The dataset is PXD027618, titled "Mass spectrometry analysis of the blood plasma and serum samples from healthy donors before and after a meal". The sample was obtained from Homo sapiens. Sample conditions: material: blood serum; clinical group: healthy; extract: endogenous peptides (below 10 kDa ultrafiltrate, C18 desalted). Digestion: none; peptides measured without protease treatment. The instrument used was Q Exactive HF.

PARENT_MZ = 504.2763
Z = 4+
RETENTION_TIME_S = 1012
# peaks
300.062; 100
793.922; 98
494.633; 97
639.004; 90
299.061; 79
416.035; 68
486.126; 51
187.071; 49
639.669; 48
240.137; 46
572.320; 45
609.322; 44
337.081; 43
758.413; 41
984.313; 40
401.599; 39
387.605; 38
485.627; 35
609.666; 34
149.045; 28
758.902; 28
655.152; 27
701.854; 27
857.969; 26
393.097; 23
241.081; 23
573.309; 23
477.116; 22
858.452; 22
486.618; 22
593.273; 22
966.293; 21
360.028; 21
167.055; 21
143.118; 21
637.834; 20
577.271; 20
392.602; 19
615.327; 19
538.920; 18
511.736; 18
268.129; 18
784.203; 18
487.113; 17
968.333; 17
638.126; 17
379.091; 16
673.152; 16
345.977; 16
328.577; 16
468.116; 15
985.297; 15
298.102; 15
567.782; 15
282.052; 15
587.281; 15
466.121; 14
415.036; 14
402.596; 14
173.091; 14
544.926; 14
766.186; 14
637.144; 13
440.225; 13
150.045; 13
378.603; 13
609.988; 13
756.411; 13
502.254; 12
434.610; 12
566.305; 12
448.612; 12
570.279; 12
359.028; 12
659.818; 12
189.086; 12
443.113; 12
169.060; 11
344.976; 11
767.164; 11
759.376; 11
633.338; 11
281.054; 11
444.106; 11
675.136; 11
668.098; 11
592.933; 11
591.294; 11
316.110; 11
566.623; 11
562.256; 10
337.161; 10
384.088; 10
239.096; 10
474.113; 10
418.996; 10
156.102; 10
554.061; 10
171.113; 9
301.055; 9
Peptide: VAEKALQEYRKKHREE
Estimated confidence: secure
Competing matches: none found
Mods: none
Formula: C87H144N28O27
Calculated monoisotopic mass: 2013.0756 Da
Error: +0.3 ppm
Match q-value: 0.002
Protein match: Clusterin (CLU, P10909)
Position in protein: 434-449
Protein's organism: Homo sapiens
Fragment ions:
143.12 → a2
171.11 → b2
572.32 → y13+++
573.31 → y8++
615.33 → y14+++
637.83 → y9++
639.00 → y15+++
701.85 → y10++
758.41 → y11++
793.92 → y12++
857.97 → y13++